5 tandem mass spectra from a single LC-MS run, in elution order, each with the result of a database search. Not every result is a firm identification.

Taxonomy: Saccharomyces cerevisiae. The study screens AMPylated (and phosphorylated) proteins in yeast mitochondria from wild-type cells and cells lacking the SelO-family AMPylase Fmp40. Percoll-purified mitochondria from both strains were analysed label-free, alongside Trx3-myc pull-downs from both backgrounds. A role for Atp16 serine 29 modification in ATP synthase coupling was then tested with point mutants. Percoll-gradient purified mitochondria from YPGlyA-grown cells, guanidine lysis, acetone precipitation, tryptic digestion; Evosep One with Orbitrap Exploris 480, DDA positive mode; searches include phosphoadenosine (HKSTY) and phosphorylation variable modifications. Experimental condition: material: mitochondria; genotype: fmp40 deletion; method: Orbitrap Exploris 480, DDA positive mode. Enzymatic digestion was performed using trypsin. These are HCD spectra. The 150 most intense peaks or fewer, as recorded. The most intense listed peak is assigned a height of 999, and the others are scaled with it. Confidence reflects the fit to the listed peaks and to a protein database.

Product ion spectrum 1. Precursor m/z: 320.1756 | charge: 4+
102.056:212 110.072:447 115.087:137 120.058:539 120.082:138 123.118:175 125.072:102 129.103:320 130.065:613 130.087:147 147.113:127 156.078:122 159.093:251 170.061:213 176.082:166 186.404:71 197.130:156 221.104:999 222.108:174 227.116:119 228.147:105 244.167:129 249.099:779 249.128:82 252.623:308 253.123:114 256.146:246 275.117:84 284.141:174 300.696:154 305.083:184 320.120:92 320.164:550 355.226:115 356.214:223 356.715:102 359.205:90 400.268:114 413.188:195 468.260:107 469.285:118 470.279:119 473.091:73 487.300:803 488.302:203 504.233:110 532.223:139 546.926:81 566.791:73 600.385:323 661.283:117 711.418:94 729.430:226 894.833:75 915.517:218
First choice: QHPWELSRPK
Probability: 99%
Precursor error: +4.4 ppm
Labelled peaks: 102.056 -> Imm-E | 110.072 -> Imm-H | 129.103 -> y1-18 | 130.087 -> y1-17 | 147.113 -> y1 | 159.093 -> Imm-W | 244.167 -> y2 | 249.099 -> b2-17 | 256.146 -> int PW-28 | 284.141 -> int PW | 300.696 -> y5^2+ | 356.214 -> y6-18^2+ | 356.715 -> y6-18^2+ isotope | 400.268 -> y3 | 469.285 -> y4-18 | 470.279 -> y4-17 | 487.300 -> y4 | 488.302 -> y4 isotope | 600.385 -> y5 | 661.283 -> b5-17 | 711.418 -> y6-18 | 729.430 -> y6 | 915.517 -> y7

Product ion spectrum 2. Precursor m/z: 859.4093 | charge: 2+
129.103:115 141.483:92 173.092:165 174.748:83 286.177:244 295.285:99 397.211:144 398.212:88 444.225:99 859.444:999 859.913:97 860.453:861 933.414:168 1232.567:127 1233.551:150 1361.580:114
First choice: TALAEGELEYNENHK
Probability: 90%
Precursor error: +5.0 ppm
Labelled peaks: 129.103 -> y1-18 | 173.092 -> b2 | 286.177 -> b3 | 933.414 -> y7 | 1232.567 -> y10 | 1361.580 -> y11

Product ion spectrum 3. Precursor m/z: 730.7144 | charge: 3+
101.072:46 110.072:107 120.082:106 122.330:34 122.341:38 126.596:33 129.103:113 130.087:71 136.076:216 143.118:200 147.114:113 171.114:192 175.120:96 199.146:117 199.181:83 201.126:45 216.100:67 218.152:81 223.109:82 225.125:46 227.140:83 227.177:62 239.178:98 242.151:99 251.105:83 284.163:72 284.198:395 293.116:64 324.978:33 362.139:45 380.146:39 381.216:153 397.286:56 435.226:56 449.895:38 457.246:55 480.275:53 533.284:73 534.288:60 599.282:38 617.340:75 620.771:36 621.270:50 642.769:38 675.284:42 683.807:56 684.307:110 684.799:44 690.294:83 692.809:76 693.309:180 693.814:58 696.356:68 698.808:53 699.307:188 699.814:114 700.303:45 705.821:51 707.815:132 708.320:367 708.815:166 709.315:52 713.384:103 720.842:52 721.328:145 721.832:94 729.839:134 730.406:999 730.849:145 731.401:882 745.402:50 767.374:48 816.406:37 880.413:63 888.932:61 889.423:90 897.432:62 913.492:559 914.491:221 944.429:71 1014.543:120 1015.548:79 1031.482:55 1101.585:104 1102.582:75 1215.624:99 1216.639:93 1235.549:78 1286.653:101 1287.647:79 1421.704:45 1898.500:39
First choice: GLILQSYEANSTPAQHVYAK
Probability: 99%
Precursor error: +4.4 ppm
Labelled peaks: 101.072 -> Imm-Q | 110.072 -> Imm-H | 129.103 -> y1-18 | 130.087 -> y1-17 | 136.076 -> Imm-Y | 143.118 -> a2 | 147.114 -> y1 | 171.114 -> b2 | 199.181 -> int LI-28 | 201.126 -> y2-17 | 216.100 -> int QS | 218.152 -> y2 | 223.109 -> int SY-28 | 227.177 -> int LI | 242.151 -> int LQ | 251.105 -> int SY | 284.198 -> b3 | 293.116 -> int YE | 362.139 -> int SYE-18 | 380.146 -> int SYE | 381.216 -> y3 | 397.286 -> b4 | 457.246 -> y8^2+ | 480.275 -> y4 | 533.284 -> int PAQHV | 617.340 -> y5 | 745.402 -> y6 | 888.932 -> y16-17^2+ | 897.432 -> y16^2+ | 913.492 -> y8 | 914.491 -> y8 isotope | 1014.543 -> y9 | 1015.548 -> y9 isotope | 1101.585 -> y10 | 1102.582 -> y10 isotope | 1215.624 -> y11 | 1286.653 -> y12 | 1287.647 -> y12 isotope

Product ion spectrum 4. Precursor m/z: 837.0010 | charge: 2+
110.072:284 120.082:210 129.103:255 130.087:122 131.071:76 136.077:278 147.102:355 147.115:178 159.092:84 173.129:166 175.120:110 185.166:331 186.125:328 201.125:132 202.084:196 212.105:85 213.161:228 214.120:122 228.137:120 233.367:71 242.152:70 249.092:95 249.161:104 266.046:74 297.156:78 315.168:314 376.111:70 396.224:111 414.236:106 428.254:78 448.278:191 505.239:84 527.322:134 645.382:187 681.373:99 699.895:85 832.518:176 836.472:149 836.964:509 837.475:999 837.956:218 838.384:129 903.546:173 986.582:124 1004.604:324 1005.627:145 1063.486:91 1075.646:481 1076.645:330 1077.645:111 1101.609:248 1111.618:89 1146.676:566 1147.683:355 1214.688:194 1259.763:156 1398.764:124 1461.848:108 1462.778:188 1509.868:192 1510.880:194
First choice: VLSNLAATATGLITTVK
Probability: 99%
Precursor error: +6.2 ppm
Labelled peaks: 129.103 -> y1-18 | 130.087 -> y1-17 | 147.115 -> y1 | 185.166 -> a2 | 213.161 -> b2 | 297.156 -> int LSN-18 | 315.168 -> int LSN | 396.224 -> b4-18 | 414.236 -> b4 | 428.254 -> int LSNL | 448.278 -> y4 | 527.322 -> b5 | 832.518 -> y8 | 1004.604 -> y10 | 1075.646 -> y11 | 1076.645 -> y11 isotope | 1077.645 -> y11 2nd isotope | 1146.676 -> y12 | 1147.683 -> y12 isotope | 1259.763 -> y13 | 1509.868 -> b16-17 | 1510.880 -> b16-17 isotope

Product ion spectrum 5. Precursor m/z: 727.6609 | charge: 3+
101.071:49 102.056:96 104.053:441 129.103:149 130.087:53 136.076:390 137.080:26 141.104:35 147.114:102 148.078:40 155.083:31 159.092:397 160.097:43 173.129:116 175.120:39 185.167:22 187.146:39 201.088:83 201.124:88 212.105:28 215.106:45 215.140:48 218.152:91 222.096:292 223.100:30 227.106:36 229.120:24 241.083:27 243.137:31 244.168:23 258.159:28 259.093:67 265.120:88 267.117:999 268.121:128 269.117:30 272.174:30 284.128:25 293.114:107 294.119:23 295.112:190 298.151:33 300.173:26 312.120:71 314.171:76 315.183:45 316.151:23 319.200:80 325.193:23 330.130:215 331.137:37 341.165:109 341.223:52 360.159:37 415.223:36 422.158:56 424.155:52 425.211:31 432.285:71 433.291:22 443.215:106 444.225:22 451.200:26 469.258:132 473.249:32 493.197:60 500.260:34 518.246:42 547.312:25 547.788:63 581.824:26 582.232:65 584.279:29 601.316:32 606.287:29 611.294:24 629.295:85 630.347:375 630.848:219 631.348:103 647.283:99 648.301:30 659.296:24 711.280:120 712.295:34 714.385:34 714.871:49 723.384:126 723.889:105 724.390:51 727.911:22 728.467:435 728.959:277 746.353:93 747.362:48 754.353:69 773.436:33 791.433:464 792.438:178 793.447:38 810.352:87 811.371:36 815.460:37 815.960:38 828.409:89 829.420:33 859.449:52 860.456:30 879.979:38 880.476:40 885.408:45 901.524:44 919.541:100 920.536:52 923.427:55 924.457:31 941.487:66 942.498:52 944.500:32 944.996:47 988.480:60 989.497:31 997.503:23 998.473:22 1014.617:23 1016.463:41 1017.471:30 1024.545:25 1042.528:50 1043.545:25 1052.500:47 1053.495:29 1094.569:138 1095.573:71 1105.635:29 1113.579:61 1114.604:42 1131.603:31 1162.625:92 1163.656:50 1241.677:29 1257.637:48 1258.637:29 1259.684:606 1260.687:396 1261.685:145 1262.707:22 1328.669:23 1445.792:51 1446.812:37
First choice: VDTIDDPEMLELVEM[+15.9949]EMR
Probability: 50%
Other candidates: VDTIDDPEMLELVEMEM[+15.9949]R (35%)
Positional isomers that this scan does not fully resolve.
Labelled peaks, taking the likeliest candidate: 102.056 -> Imm-E | 104.053 -> Imm-M | 175.120 -> y1 | 215.106 -> b2 | 316.151 -> b3 | 582.232 -> y4 | 647.283 -> y5-64 | 659.296 -> b6 | 711.280 -> y5 | 746.353 -> y6-64 | 747.362 -> y6-64 isotope | 810.352 -> y6 | 923.427 -> y7 | 988.480 -> y8-64